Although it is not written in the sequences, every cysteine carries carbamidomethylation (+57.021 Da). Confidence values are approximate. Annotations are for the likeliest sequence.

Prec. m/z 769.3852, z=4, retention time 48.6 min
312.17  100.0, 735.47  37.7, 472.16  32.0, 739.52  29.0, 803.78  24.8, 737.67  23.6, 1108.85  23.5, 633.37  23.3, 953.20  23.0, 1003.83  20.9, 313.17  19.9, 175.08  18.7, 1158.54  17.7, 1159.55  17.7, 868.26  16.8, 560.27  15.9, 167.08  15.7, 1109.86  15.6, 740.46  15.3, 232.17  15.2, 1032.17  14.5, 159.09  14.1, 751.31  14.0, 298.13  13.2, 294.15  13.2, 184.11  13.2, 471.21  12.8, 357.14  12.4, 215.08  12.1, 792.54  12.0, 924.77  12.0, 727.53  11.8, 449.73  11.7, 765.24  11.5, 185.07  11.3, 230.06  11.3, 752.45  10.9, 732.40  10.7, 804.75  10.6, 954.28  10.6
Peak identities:
- y1 +R, 175.08
- y2 +H, 312.17
- y7++, 449.73
- y14++, 868.26
- y15++ +L, 924.77
- y17++ +SA, 1003.83
- y19++ +PL, 1108.85
- y19+++, 739.52
- y2-H2O, 294.15
- b3-NH3, 357.14
- b4-H2O, 471.21
- b4-NH3, 472.16
- a2, 232.17
- a5, 560.27
- y13++ or b15++, 803.78
- precursor-H2O++++, 765.24
Sequence: QMNDVLGTPLSALKHPETDEARFPDHR
Certainty: highly likely
Mods: none
Calculated monoisotopic mass: 3073.5040 Da
Mass error: +2.5 ppm
Intensity explained: 49%
Bonds covered: 7 of 26
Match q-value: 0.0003
Stretches of unproven order: Q1-T8, P9-L10, S11-A12, K14-E20, A21-D25

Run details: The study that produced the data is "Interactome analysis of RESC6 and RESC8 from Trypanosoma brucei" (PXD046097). The sample under study is from Trypanosoma brucei. Enzyme: trypsin. Run on Orbitrap Fusion Lumos, fragmented with HCD. MS2 resolution: low (0.5 m/z tolerance).